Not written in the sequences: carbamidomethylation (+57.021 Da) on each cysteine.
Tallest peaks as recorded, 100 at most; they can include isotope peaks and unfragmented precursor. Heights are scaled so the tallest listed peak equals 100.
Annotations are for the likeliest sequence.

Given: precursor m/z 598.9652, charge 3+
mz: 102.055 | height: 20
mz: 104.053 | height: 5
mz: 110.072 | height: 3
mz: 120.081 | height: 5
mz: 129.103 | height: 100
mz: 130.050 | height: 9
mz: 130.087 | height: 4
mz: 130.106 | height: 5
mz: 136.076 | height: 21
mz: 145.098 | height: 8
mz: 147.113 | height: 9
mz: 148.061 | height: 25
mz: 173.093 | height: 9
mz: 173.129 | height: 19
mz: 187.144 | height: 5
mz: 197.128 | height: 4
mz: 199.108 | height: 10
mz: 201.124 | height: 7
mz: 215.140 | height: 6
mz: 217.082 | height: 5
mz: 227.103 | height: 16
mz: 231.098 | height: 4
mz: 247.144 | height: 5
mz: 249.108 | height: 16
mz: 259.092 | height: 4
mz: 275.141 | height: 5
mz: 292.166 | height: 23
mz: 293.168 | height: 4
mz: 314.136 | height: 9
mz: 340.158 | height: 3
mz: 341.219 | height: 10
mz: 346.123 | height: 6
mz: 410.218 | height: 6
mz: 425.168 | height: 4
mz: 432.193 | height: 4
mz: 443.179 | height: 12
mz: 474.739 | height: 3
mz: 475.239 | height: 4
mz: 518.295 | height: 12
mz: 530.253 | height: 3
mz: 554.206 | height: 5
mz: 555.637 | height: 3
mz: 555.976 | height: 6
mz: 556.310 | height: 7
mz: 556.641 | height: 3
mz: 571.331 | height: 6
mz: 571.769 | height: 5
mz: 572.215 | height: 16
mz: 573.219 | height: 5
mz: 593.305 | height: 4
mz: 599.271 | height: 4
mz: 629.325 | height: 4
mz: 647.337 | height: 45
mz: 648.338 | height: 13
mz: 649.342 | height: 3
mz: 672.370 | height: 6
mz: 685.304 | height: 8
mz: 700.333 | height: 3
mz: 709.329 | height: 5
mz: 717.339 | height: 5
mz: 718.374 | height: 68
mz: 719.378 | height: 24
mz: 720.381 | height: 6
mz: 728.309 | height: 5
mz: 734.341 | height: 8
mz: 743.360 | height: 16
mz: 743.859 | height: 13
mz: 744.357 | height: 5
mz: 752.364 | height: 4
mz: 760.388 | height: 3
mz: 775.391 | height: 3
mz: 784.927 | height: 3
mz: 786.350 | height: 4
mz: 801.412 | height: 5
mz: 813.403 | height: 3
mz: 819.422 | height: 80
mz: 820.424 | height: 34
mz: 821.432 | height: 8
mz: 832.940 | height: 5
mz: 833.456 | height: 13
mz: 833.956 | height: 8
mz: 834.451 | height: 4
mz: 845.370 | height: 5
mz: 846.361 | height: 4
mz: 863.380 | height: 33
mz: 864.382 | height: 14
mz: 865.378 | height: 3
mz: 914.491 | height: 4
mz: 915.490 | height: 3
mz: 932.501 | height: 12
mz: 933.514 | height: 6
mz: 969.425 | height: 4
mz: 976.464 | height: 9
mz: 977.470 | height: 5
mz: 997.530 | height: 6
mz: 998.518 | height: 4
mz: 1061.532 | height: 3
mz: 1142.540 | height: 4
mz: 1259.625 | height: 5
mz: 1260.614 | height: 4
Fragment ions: 148.061 = y1 | 249.108 = y2 | 518.295 = y4 | 647.337 = y5 | 718.374 = y6 | 819.422 = y7 | 410.218 = y7²⁺ | 932.501 = y8 | 752.364 = y13²⁺ | 292.166 = b2 | 734.341 = b6 | 863.380 = b7 | 432.193 = b7²⁺ | 976.464 = b8 | 130.050 = y1-H2O | 231.098 = y2-H2O | 629.325 = y5-H2O | 801.412 = y7-H2O | 914.491 = y8-H2O | 743.360 = y13-H2O²⁺ | 275.141 = b2-NH3 | 845.370 = b7-H2O | 846.361 = b7-NH3 | 530.253 = b9-H2O²⁺ | 145.098 = int TA-CO | 173.093 = int TA | 187.144 = int LT-CO | 197.128 = int LT-H2O | 199.108 = int PE-CO | 215.140 = int LT | 217.082 = int ES | 227.103 = int PE | 259.092 = int EE | 314.136 = int PES | 346.123 = int ESE | 443.179 = int PESE | 685.304 = int PESEEL | 102.055 = immonium E | 136.076 = immonium Y | 293.168 = b2 13C | 648.338 = y5 13C | 649.342 = y5 13C2 | 719.378 = y6 13C | 720.381 = y6 13C2 | 743.859 = y13-H2O²⁺ 13C | 744.357 = y13-H2O²⁺ 13C2 | 820.424 = y7 13C | 821.432 = y7 13C2 | 864.382 = b7 13C | 865.378 = b7 13C2 | 915.490 = y8-H2O 13C | 977.470 = b8 13C
Interpretation: YKPESEELTAERITE
Estimated confidence: very high
Alternative assignments: none
Theoretical neutral mass: 1793.8683 Da | Error: +3.0 ppm | Bonds covered: 9 of 14 | Species: Homo sapiens | Neutral mass: 1793.874 Da

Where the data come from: The material is from Homo sapiens. Sample conditions: method: Q Exactive, LC-MS/MS. Fragmented using HCD.